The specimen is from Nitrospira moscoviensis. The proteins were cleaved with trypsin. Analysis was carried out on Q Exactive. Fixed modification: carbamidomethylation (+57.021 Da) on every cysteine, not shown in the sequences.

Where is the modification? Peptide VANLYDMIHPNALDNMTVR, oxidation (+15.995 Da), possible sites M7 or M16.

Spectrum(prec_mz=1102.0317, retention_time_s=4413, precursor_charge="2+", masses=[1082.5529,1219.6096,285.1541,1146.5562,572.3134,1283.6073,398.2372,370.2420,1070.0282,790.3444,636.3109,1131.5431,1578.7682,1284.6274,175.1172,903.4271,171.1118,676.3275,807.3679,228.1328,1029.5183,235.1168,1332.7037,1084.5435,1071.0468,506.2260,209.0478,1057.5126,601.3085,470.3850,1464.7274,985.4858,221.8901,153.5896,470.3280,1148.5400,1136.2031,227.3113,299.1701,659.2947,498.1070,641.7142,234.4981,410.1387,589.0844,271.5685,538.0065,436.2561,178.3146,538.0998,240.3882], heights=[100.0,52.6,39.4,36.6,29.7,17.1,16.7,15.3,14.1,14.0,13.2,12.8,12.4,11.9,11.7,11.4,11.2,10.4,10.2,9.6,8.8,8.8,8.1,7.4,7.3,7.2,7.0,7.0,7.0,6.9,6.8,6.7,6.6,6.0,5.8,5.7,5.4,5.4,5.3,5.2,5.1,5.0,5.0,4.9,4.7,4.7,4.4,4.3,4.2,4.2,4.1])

Judged by y5+ at 636.3109, y10+ at 1146.5562 and y11+ at 1283.6073, the fit is to M16 and not to M7. Modification site M16, peptide VANLYDMIHPNALDNM(+15.99)TVR.

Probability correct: 0.99
Peaks accounted for: 171.1118 = b2+ | 175.1172 = y1+ | 285.1541 = b3+ | 299.1701 = int(ANL) | 370.2420 = a4+ | 398.2372 = b4+ | 410.1387 = int(YDM) | 506.2260 = int(NLYD) | 572.3134 = y5-CH4SO+ | 636.3109 = y5+ | 659.2947 = b6-NH3+ | 676.3275 = b6+ | 790.3444 = b7-NH3+ | 807.3679 = b7+ | 903.4271 = y15++ | 1029.5183 = a9+ | 1057.5126 = b9+ | 1070.0282 = parent-CH4SO++ | 1082.5529 = y10-CH4SO+ | 1146.5562 = y10+ | 1219.6096 = y11-CH4SO+ | 1283.6073 = y11+ | 1332.7037 = y12-CH4SO+ | 1578.7682 = y14-CH4SO+